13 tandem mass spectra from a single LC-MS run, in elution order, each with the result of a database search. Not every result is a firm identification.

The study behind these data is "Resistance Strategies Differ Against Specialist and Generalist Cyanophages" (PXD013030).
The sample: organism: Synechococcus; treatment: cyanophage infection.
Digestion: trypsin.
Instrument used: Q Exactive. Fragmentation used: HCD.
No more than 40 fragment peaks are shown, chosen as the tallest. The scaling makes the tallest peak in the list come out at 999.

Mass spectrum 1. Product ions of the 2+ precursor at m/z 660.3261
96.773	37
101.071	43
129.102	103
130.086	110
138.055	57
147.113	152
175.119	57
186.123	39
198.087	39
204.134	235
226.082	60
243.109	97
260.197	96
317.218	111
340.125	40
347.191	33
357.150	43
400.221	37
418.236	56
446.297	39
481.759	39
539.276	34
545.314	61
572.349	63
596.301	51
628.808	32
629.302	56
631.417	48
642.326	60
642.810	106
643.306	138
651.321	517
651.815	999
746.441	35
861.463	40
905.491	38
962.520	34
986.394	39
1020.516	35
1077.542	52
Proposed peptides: {"QNDTDDK(+57.02)SVIK": "70%"}
Observed mass: 1318.638 Da
Interpreted peaks: [(147.113, "y1+"), (260.197, "y2+"), (446.297, "y4+"), (631.417, "y5+"), (746.441, "y6+"), (861.463, "y7+"), (962.520, "y8+"), (481.759, "y8++"), (1077.542, "y9+"), (539.276, "y9++"), (596.301, "y10++"), (243.109, "b2+"), (129.102, "y1-H2O+"), (130.086, "y1-NH3+"), (226.082, "b2-NH3+"), (340.125, "b3-H2O+"), (101.071, "a1+"), (651.321, "p-H2O++"), (651.815, "p-NH3++")]

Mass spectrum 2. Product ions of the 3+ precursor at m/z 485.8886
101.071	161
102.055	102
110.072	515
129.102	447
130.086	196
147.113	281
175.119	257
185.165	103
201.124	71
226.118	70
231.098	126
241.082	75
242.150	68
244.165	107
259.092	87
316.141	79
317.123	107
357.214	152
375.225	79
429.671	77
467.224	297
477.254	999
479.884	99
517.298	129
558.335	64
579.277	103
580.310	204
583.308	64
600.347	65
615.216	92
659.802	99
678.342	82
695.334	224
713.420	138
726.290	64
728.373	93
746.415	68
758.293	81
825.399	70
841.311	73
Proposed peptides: {"H(+15.99)YNSDKDLYER": "65%"}
Observed mass: 1454.644 Da
Interpreted peaks: [(175.119, "y1+"), (467.224, "y3+"), (580.310, "y4+"), (695.334, "y5+"), (317.123, "b2+"), (615.216, "b5-H2O+"), (429.671, "b7-H2O++"), (479.884, "p-H2O+++"), (357.214, "KDL internal"), (102.055, "immonium E"), (110.072, "immonium H")]

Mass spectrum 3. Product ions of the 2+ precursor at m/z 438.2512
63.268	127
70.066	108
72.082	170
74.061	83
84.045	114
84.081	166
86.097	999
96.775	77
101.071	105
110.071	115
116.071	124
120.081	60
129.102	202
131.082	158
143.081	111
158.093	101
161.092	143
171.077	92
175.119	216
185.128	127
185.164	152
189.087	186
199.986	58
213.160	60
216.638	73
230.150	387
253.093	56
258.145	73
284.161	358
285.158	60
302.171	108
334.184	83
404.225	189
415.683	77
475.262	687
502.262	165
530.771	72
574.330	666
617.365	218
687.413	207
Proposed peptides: {"STIVASAAR": "99%"}
Formula: C36H66N12O13; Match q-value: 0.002; Observed mass: 874.488 Da
Interpreted peaks: [(175.119, "y1+"), (404.225, "y4+"), (475.262, "y5+"), (574.330, "y6+"), (687.413, "y7+"), (189.087, "b2+"), (302.171, "b3+"), (158.093, "y1-NH3+"), (171.077, "b2-H2O+"), (284.161, "b3-H2O+"), (161.092, "a2+"), (143.081, "AA internal"), (185.164, "IV-CO internal"), (213.160, "IV internal"), (258.145, "VAS internal"), (72.082, "immonium V"), (74.061, "immonium T"), (86.097, "immonium L/I")]

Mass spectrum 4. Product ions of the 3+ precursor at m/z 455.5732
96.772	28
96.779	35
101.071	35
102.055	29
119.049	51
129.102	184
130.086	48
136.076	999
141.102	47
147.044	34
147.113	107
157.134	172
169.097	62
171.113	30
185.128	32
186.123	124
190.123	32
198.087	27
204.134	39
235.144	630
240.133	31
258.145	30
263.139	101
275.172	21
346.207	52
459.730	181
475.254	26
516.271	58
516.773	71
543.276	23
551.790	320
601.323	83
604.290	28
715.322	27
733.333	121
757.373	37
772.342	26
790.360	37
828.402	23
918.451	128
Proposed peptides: {"YVAIK(+57.02)EEEAQK": "65%", "YVAIKE(+57.02)EEAQK": "10%"}
Positional isomers that this scan does not fully resolve.
Observed mass: 1363.698 Da
Interpreted peaks (best match): [(147.113, "y1+"), (275.172, "y2+"), (346.207, "y3+"), (475.254, "y4+"), (604.290, "y5+"), (733.333, "y6+"), (918.451, "y7+"), (459.730, "y7++"), (516.271, "y8++"), (551.790, "y9++"), (601.323, "y10++"), (263.139, "b2+"), (129.102, "y1-H2O+"), (130.086, "y1-NH3+"), (258.145, "y2-NH3+"), (715.322, "y6-H2O+"), (543.276, "y9-NH3++"), (235.144, "a2+"), (157.134, "AI-CO internal"), (171.113, "VA internal"), (185.128, "AI internal"), (101.071, "immonium Q"), (102.055, "immonium E"), (136.076, "immonium Y"), (516.773, "y8++ iso1")]

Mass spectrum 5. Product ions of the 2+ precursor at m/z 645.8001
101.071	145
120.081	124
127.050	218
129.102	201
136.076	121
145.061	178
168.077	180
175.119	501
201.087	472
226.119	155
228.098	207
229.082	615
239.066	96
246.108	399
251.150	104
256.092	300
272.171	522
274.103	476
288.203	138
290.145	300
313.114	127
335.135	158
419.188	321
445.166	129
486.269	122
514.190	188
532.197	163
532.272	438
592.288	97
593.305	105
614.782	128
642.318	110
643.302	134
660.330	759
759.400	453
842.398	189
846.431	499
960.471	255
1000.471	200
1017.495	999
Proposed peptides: {"(+57.02)-DTGNSVQLEDR": "70%"}
Observed mass: 1289.586 Da
Interpreted peaks: [(175.119, "y1+"), (290.145, "y2+"), (419.188, "y3+"), (532.272, "y4+"), (660.330, "y5+"), (759.400, "y6+"), (846.431, "y7+"), (960.471, "y8+"), (1017.495, "y9+"), (274.103, "b2+"), (445.166, "b4+"), (532.197, "b5+"), (642.318, "y5-H2O+"), (643.302, "y5-NH3+"), (1000.471, "y9-NH3+"), (256.092, "b2-H2O+"), (313.114, "b3-H2O+"), (514.190, "b5-H2O+"), (145.061, "a1+"), (246.108, "a2+"), (101.071, "immonium Q")]

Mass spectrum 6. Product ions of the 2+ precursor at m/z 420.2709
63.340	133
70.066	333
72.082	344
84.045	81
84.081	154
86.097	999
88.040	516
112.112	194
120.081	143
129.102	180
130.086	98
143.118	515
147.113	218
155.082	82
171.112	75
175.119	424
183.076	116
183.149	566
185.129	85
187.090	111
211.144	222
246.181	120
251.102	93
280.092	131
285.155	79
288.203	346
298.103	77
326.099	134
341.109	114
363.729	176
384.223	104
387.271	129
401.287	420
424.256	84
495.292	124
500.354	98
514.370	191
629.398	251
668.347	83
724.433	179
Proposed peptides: {"(+26.02)-LAGGVAVVK": "85%"}
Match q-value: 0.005; Observed mass: 838.527 Da
Interpreted peaks: [(147.113, "y1+"), (246.181, "y2+"), (629.398, "y7+"), (211.144, "b2+"), (424.256, "b5+"), (495.292, "b6+"), (129.102, "y1-H2O+"), (130.086, "y1-NH3+"), (112.112, "a1+"), (183.149, "a2+"), (285.155, "AGGV internal"), (72.082, "immonium V"), (84.081, "immonium K-NH3"), (86.097, "immonium L/I")]

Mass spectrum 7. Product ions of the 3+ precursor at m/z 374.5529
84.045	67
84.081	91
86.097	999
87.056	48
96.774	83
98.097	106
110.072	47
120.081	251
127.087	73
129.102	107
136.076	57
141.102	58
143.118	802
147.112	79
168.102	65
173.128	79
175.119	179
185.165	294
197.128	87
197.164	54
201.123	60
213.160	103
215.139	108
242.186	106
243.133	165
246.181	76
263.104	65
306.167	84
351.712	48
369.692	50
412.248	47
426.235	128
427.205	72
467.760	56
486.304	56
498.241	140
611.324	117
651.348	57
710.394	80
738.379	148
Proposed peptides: {"(+57.02)-LQLVLAHDR": "75%"}
Observed mass: 1120.637 Da
Interpreted peaks: [(175.119, "y1+"), (427.205, "y3+"), (498.241, "y4+"), (611.324, "y5+"), (306.167, "y5++"), (710.394, "y6+"), (467.760, "y8-NH3++"), (143.118, "a1+"), (185.165, "LV-CO internal"), (213.160, "LV internal"), (84.045, "immonium Q-NH3"), (86.097, "immonium L/I"), (110.072, "immonium H")]

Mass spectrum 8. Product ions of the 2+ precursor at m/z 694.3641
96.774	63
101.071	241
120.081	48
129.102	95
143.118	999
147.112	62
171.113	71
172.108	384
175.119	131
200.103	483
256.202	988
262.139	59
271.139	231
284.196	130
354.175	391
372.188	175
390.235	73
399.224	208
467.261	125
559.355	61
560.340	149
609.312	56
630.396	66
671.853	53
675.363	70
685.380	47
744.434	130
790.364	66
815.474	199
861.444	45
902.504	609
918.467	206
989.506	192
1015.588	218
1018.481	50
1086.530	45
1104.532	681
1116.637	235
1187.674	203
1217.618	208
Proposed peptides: {"(+57.02)-LLDAGWDGLKDK": "75%"}
Observed mass: 1386.714 Da
Interpreted peaks: [(147.112, "y1+"), (262.139, "y2+"), (390.235, "y3+"), (560.340, "y5+"), (675.363, "y6+"), (861.444, "y7+"), (918.467, "y8+"), (989.506, "y9+"), (1104.532, "y10+"), (1217.618, "y11+"), (609.312, "y11++"), (171.113, "b1+"), (284.196, "b2+"), (399.224, "b3+"), (129.102, "y1-H2O+"), (1086.530, "y10-H2O+"), (143.118, "a1+"), (256.202, "a2+")]

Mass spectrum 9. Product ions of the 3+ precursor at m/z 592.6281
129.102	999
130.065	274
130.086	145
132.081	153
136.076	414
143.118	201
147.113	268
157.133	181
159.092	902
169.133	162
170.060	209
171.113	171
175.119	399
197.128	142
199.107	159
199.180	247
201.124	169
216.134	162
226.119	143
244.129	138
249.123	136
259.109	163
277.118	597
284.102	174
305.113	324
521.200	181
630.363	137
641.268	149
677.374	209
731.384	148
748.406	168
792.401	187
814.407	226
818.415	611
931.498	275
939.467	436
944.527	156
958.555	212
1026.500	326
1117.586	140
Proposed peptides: {"WNTGGAAWISNSHVFK with an M+1 precursor": "90%"}
Formula: C82H115N23O22; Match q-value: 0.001; Observed mass: 1774.862 Da (M+1 peak)
Interpreted peaks: [(147.113, "y1+"), (197.128, "y3++"), (731.384, "y6+"), (818.415, "y7+"), (931.498, "y8+"), (1117.586, "y9+"), (129.102, "y1-H2O+"), (130.086, "y1-NH3+"), (284.102, "b2-NH3+"), (641.268, "b7-NH3+"), (159.092, "immonium W")]

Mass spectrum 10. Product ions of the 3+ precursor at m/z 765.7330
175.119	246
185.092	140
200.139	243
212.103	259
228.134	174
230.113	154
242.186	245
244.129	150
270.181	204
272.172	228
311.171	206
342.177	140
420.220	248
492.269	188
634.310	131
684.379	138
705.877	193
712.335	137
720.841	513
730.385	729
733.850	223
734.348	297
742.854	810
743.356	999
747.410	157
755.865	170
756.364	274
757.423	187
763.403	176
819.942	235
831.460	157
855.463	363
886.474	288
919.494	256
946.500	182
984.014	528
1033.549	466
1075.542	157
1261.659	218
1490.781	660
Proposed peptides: {"(+57.02)-ATVEQALDQSLVPERPESLR": "40%"}
Observed mass: 2294.177 Da
Interpreted peaks: [(175.119, "y1+"), (886.474, "y7+"), (492.269, "y8++"), (763.403, "y13++"), (819.942, "y14++"), (855.463, "y15++"), (919.494, "y16++"), (984.014, "y17++"), (1033.549, "y18++"), (230.113, "b2+"), (244.129, "y4-NH3++"), (212.103, "b2-H2O+"), (311.171, "b3-H2O+")]

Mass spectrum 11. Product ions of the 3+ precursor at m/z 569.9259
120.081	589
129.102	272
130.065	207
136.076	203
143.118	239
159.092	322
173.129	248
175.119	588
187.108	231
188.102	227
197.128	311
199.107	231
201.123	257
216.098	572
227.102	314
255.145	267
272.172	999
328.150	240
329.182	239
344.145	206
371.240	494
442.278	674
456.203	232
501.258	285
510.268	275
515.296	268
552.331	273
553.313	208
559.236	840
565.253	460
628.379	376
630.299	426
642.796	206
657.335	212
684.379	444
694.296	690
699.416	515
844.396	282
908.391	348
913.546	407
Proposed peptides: {"(+57.02)-SAIDDLQDVEWM(+15.99)GR": "60%", "(+57.02)-SAIDDLQDVEW(+15.99)MGR": "10%"}
Positional isomers that this scan does not fully resolve.
Observed mass: 1706.756 Da
Interpreted peaks (best match): [(175.119, "y1+"), (565.253, "y4+"), (694.296, "y5+"), (908.391, "y7+"), (216.098, "b2+"), (329.182, "b3+"), (559.236, "b5+"), (501.258, "y4-CH4SO+"), (630.299, "y5-CH4SO+"), (844.396, "y7-CH4SO+"), (188.102, "a2+"), (344.145, "IDD internal"), (159.092, "immonium W")]

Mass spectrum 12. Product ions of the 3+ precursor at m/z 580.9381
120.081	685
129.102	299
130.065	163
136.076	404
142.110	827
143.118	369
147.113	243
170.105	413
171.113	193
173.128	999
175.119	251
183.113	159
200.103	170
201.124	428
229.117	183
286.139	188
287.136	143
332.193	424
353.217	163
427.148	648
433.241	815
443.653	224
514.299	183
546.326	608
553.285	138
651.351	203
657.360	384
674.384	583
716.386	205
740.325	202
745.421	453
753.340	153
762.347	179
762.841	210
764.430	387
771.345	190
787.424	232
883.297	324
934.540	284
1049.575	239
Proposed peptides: {"SLEASVNELAQITGQK with an iron(III) ion in place of three protons (+52.911 Da) (unlocalised)": "90%"}
Observed mass: 1739.792 Da
Interpreted peaks: [(147.113, "y1+"), (332.193, "y3+"), (433.241, "y4+"), (546.326, "y5+"), (674.384, "y6+"), (745.421, "y7+"), (201.124, "b2+"), (883.297, "b8+"), (129.102, "y1-H2O+"), (657.360, "y6-NH3+"), (183.113, "b2-H2O+"), (173.128, "a2+"), (200.103, "AQ internal"), (287.136, "TGQ internal")]

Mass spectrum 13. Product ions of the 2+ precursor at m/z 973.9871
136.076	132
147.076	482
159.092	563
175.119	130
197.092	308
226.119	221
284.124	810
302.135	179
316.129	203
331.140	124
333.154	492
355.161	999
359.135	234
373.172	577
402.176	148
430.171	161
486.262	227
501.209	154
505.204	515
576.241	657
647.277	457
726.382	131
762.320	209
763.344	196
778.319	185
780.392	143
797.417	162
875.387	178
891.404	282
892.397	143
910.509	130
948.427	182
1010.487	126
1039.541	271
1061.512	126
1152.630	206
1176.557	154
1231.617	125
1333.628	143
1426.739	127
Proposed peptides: {"LGELNAQALELM(+15.99)AAN(+0.98)GWQ with an M+1 precursor": "90%"}
Formula: C84H132N22O29S; Observed mass: 1945.960 Da (M+1 peak)
Interpreted peaks: [(147.076, "y1+"), (333.154, "y2+"), (505.204, "y4+"), (576.241, "y5+"), (647.277, "y6+"), (726.382, "b7+"), (797.417, "b8+"), (910.509, "b9+"), (1039.541, "b10+"), (1152.630, "b11+"), (316.129, "y2-NH3+"), (780.392, "b8-NH3+"), (359.135, "N(+0.98)GW internal"), (430.171, "AN(+0.98)GW internal"), (159.092, "immonium W")]